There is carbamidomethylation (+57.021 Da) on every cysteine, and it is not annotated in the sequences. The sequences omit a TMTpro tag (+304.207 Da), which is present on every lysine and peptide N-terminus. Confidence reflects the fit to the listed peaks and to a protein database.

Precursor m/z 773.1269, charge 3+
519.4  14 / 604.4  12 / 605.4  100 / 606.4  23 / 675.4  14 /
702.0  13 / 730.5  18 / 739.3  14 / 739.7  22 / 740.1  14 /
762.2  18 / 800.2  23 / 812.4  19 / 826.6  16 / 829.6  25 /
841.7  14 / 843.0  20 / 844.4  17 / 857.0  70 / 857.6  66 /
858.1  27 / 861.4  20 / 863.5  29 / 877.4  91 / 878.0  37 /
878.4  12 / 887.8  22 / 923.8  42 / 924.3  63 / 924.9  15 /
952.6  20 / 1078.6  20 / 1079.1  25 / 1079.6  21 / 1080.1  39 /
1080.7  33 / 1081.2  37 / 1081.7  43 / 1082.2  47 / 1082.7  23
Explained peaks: 605.4 is y3 +PGK, 519.4 is y4++ +K, 604.4 is b2 +WL, 675.4 is b3 +A, 861.4 is b4 +W, 857.0 is b8++, 606.4 is y3 isotope
Best hit: WLAWYQQKPGK
Confidence: 0.99
Mods: only the fixed ones; Cleavages seen: 5 of 10; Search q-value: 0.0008; Peptide ends: one end was not made by the enzyme

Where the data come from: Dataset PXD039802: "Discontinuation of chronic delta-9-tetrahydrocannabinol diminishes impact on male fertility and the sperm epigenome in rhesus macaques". Species sampled: Macaca mulatta. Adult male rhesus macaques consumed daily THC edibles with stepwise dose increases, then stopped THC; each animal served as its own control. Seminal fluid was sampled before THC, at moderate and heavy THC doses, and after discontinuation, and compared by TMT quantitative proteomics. Recorded for this sample: run type: fraction series; material: seminal fluid; mixed conditions: pre-THC, moderate THC, heavy THC and post-discontinuation samples plus pooled reference. Protease for the digest: trypsin. Spectra were acquired on Orbitrap Fusion. Fragment masses are of low resolution, good to about 0.5 m/z.